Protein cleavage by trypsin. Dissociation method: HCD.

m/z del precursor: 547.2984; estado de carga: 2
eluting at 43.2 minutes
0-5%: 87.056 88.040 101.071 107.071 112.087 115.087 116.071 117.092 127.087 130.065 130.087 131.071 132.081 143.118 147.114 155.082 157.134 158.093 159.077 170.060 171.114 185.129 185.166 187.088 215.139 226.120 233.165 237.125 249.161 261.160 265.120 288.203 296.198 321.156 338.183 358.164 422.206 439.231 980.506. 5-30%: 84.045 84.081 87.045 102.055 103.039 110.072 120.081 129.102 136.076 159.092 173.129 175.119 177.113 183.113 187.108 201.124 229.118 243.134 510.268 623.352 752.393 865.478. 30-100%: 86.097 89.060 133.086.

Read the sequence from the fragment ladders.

With m/z 547.2984 and charge 2+, the precursor has a neutral mass of 1092.582 Da.

Start at 19.018 (water plus a proton) and follow the y series from the C-terminus:
y1 175.119: +156.101 = R
y2 288.203: +113.084 = L/I
y ion 623.352: +335.149 = a gap that this step does not resolve
y ion 752.393: +129.041 = E
y ion 865.478: +113.085 = L/I
y ion 980.506: +115.028 = D
The last y ion falls 113.08 short of MH+, which corresponds to L/I

Partial sequence: LDLE(335.149 Da)LR. L = Leu or Ile.

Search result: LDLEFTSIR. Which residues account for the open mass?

Gap 335.149 -> FTS (335.148)
Its calculated mass is 1092.582 Da, and the precursor gives 1092.582.

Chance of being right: 99%
Marked peaks: Imm-E-H2O at 84.045 | Imm-L/I at 86.097 | Imm-D at 88.040 | Imm-E at 102.055 | Imm-R-NH3 at 112.087 | Imm-F at 120.081 | y1-NH3 at 158.093 | y1 at 175.119 | a2 at 201.124 | b2 at 229.118 | y2 at 288.203 | y5 at 623.352 | y6 at 752.393 | y7 at 865.478 | y8 at 980.506